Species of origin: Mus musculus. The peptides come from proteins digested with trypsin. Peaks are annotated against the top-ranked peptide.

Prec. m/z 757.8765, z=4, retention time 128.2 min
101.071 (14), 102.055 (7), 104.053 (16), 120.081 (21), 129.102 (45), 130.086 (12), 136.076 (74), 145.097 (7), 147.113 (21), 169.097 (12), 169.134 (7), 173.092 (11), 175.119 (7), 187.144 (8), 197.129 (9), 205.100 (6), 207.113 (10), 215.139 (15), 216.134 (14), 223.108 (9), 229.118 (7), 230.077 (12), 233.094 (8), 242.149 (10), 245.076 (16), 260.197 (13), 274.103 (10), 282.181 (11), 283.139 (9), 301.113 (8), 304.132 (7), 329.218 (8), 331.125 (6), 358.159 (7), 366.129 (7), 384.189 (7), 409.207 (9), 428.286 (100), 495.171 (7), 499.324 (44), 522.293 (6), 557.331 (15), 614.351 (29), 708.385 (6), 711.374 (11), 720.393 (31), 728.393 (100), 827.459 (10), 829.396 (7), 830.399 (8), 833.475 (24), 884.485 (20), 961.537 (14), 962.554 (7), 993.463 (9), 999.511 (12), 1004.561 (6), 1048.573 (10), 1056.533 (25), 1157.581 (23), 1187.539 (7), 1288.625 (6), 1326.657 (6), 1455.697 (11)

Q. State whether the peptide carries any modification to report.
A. Modifications to report: none.

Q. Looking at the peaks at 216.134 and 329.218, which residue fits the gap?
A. gap=113.084; residue=leucine or isoleucine (L/I); residue mass=113.084

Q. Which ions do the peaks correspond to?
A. y1 (147.113); y2 (260.197); y5 (499.324); y6 (614.351); y7 (728.393); y8 (827.459); y9 (884.485); y10 (999.511); y11 (1056.533); y12 (1157.581); y13 (1288.625); b2 (216.134); b3 (329.218); b4 (428.286); b5 (557.331); b6 (720.393); b7 (833.475); b8 (961.537); b9 (1048.573); b11 (1326.657); b12 (1455.697); y1-18 (129.102); y1-17 (130.086); y7-17 (711.374); int(TA-28) (145.097); int(AP) (169.097); int(TA) (173.092); int(IT-28) (187.144); int(IT-18) (197.129); int(MT-28) (205.100); int(IT) (215.139); int(VE) (229.118); int(ND) (230.077); int(MT) (233.094); int(LQ) (242.149); int(DE) (245.076); int(TGD) (274.103); int(PAL) (282.181); int(NDA) (301.113); int(TAM) (304.132); int(TGDG) (331.125); int(DEI) (358.159); int(SYD) (366.129); int(SYDE) (495.171); imm(Q) (101.071); imm(E) (102.055); imm(M) (104.053); imm(Y) (136.076)

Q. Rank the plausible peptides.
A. SKIVEYLQSYDEITAMTGDGVNDAPALK
How sure: almost certain, 99%
Other possibilities: -